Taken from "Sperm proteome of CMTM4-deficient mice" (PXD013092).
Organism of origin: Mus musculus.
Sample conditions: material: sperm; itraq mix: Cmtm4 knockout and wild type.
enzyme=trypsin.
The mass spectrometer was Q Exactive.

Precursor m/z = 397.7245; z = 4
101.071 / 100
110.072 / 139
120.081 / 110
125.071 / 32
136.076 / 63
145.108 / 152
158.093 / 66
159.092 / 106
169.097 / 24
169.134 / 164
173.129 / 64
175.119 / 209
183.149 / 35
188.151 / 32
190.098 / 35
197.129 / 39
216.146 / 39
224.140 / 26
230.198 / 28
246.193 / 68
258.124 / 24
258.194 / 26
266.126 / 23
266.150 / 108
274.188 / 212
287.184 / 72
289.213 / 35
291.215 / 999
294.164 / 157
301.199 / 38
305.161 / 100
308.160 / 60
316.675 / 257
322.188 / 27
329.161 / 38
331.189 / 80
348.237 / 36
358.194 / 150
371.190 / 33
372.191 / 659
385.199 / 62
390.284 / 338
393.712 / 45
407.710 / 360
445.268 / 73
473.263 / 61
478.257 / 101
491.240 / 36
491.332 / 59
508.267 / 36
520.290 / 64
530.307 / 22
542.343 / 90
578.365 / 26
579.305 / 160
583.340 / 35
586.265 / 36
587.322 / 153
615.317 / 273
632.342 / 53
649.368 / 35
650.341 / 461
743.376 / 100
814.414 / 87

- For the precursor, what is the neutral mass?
  1586.869 Da, where the mass equals 4 times (m/z − 1.00728).

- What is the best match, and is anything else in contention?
  - [iTRAQ4plex]-WFHQAPVSTVK[iTRAQ4plex] | 0.90

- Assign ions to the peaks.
  101.071 is immonium Q | 110.072 is immonium H | 120.081 is immonium F | 145.108 is whole tag | 159.092 is immonium W | 169.097 is internal AP | 169.134 is internal PV-CO | 197.129 is internal PV | 266.126 is internal HQ | 274.188 is y1-NH3 | 291.215 is y1 | 308.160 is b3²⁺ | 331.189 is b1 | 372.191 is b4²⁺ | 390.284 is y2 | 407.710 is b5²⁺ | 478.257 is b2 | 491.332 is y3 | 578.365 is y4 | 587.322 is a3 | 615.317 is b3 | 743.376 is b4 | 814.414 is b5

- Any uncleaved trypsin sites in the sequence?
  None.

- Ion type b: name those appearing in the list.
  b1, b2, b3, b4 and b5.